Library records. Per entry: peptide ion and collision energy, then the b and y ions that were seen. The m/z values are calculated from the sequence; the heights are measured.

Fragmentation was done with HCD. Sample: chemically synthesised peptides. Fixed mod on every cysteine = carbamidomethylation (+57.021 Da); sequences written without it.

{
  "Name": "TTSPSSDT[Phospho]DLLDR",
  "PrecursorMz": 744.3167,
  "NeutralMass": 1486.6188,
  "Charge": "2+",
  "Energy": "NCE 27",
  "mz": [175.119, 203.103, 290.146, 403.230, 516.314, 631.341, 643.269, 676.278, 812.355, 927.382, 1014.414, 1101.446, 1198.488, 1285.531],
  "intensity": [9, 12, 7, 9, 7, 9, 100, 3, 4, 4, 10, 17, 41, 19],
  "assignment": ["y1", "b2", "y2", "y3", "y4", "y5", "y11^2", "b7", "y6", "y7", "y8", "y9", "b11", "y11"]
}

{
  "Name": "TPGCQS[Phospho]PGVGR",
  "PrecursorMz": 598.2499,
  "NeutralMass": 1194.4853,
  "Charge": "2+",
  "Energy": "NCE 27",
  "mz": [175.119, 199.108, 232.140, 256.129, 416.160, 470.689, 485.283, 547.726, 652.281, 711.217, 780.340, 997.392],
  "intensity": [13, 10, 24, 4, 8, 5, 67, 100, 8, 7, 7, 23],
  "assignment": ["y1", "b2", "y2", "b3", "b4", "y8^2", "y5", "y10^2", "y6", "b6", "y7", "y9"]
}

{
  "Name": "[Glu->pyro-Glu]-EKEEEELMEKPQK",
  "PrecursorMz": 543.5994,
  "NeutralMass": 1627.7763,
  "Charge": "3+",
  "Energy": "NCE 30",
  "mz": [147.113, 240.134, 250.663, 275.171, 314.135, 315.184, 369.177, 372.224, 378.656, 380.705, 435.198, 437.247, 498.219, 500.319, 501.768, 566.289, 627.262, 629.362, 630.811, 677.813, 695.332, 741.843, 756.305, 760.402, 869.389, 873.486, 1000.429, 1002.529, 1129.472, 1257.567],
  "intensity": [38, 75, 9, 5, 2, 6, 30, 100, 8, 50, 5, 49, 25, 47, 13, 20, 35, 93, 23, 6, 43, 5, 79, 93, 47, 20, 6, 3, 5, 1],
  "assignment": ["y1", "b2", "y4^2", "y2", "b5^2", "y5^2", "b3", "y3", "b6^2", "y6^2", "b7^2", "y7^2", "b4", "y4", "y8^2", "y9^2", "b5", "y5", "y10^2", "b11^2", "y11^2", "b12^2", "b6", "y6", "b7", "y7", "b8", "y8", "b9", "b10"]
}

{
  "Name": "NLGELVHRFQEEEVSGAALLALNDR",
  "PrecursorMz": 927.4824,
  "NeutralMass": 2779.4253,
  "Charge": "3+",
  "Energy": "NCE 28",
  "mz": [175.119, 228.134, 285.156, 404.189, 414.198, 517.273, 527.282, 588.310, 626.351, 662.344, 701.394, 726.865, 763.410, 791.386, 814.478, 840.921, 884.437, 885.515, 912.947, 948.466, 983.984, 1009.519, 1013.574, 1040.526, 1078.048, 1100.606, 1127.582, 1132.587, 1184.124, 1189.129, 1199.674, 1248.646, 1277.156, 1328.717, 1457.759],
  "intensity": [35, 26, 7, 10, 19, 21, 11, 36, 9, 9, 44, 25, 13, 100, 42, 53, 22, 46, 11, 45, 36, 27, 48, 19, 35, 82, 33, 13, 25, 11, 25, 15, 32, 14, 9],
  "assignment": ["y1", "b2", "b3", "y3", "b4", "y4", "b5", "y5", "b6", "b11^2", "y6", "b12^2", "b7", "b13^2", "y7", "b14^2", "b15^2", "y8", "b16^2", "b17^2", "b18^2", "y18^2", "y10", "b19^2", "y19^2", "y11", "y20^2", "b21^2", "y21^2", "b22^2", "y12", "y22^2", "y23^2", "y13", "y14"]
}

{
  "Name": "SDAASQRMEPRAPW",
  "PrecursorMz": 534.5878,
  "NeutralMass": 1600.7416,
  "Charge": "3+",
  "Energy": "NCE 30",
  "mz": [203.066, 205.097, 274.103, 302.150, 313.674, 345.140, 521.766, 529.288, 585.795, 626.341, 629.311, 650.807, 664.830, 700.349, 755.383, 757.862, 886.424],
  "intensity": [34, 17, 16, 4, 1, 2, 2, 2, 7, 21, 54, 1, 60, 100, 1, 18, 1],
  "assignment": ["b2", "y1", "b3", "y2", "y5^2", "b4", "y8^2", "y4", "y9^2", "y5", "y10^2", "b12^2", "y11^2", "y12^2", "y6", "y13^2", "y7"]
}

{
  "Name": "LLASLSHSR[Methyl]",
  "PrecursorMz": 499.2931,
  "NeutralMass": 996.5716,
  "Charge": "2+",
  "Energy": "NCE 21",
  "mz": [189.135, 227.175, 276.167, 298.213, 350.690, 385.245, 386.209, 413.226, 442.751, 498.329, 500.258, 585.361, 613.342, 700.374, 771.411, 884.495],
  "intensity": [5, 46, 6, 18, 16, 10, 81, 13, 40, 3, 49, 2, 19, 40, 100, 2],
  "assignment": ["y1", "b2", "y2", "b3", "y6^2", "b4", "y7^2", "y3", "y8^2", "b5", "y4", "b6", "y5", "y6", "y7", "y8"]
}

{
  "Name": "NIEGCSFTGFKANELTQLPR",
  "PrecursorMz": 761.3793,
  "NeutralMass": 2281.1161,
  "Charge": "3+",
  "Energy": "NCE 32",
  "mz": [175.119, 228.134, 272.172, 357.177, 385.256, 513.314, 585.336, 614.362, 687.380, 727.446, 737.904, 811.438, 854.954, 856.489, 934.970, 963.481, 970.532, 1028.002, 1041.569, 1169.664, 1316.732, 1373.754, 1474.801, 1621.870],
  "intensity": [4, 46, 24, 16, 9, 11, 8, 16, 10, 16, 19, 15, 24, 13, 14, 59, 23, 100, 36, 21, 6, 18, 8, 4],
  "assignment": ["y1", "b2", "y2", "b3", "y3", "y4", "y10^2", "y5", "y12^2", "y6", "y13^2", "y14^2", "y15^2", "y7", "y16^2", "y17^2", "y8", "y18^2", "y9", "y10", "y11", "y12", "y13", "y14"]
}

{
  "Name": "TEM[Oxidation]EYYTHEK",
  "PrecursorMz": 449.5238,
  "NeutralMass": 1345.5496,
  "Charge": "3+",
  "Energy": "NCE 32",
  "mz": [147.113, 207.111, 231.098, 257.635, 276.155, 339.166, 378.133, 413.214, 420.698, 485.219, 507.176, 514.262, 558.737, 623.258, 670.239, 677.325, 833.302, 840.389, 969.431],
  "intensity": [17, 8, 39, 7, 36, 15, 15, 74, 16, 5, 20, 100, 13, 3, 3, 85, 1, 49, 22],
  "assignment": ["y1", "y3^2", "b2", "y4^2", "y2", "y5^2", "b3", "y3", "y6^2", "y7^2", "b4", "y4", "y8^2", "y9^2", "b5", "y5", "b6", "y6", "y7"]
}

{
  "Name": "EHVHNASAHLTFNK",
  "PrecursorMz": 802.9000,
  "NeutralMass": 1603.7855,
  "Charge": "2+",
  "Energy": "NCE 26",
  "mz": [261.156, 267.109, 366.177, 408.224, 509.272, 620.315, 669.849, 729.847, 738.379, 988.521, 1096.528, 1102.564, 1239.623, 1338.691],
  "intensity": [42, 75, 100, 25, 67, 50, 33, 33, 67, 25, 25, 58, 92, 50],
  "assignment": ["y2", "b2", "b3", "y3", "y4", "y11^2", "y12^2", "b13^2", "y13^2", "y9", "b10", "y10", "y11", "y12"]
}

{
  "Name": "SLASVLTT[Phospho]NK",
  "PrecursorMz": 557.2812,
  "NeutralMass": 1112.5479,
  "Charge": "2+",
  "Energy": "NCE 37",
  "mz": [147.113, 201.123, 261.156, 272.160, 359.193, 442.170, 543.217, 656.302, 755.370, 842.402, 913.439],
  "intensity": [18, 100, 27, 21, 4, 2, 6, 16, 8, 12, 17],
  "assignment": ["y1", "b2", "y2", "b3", "b4", "y3", "y4", "y5", "y6", "y7", "y8"]
}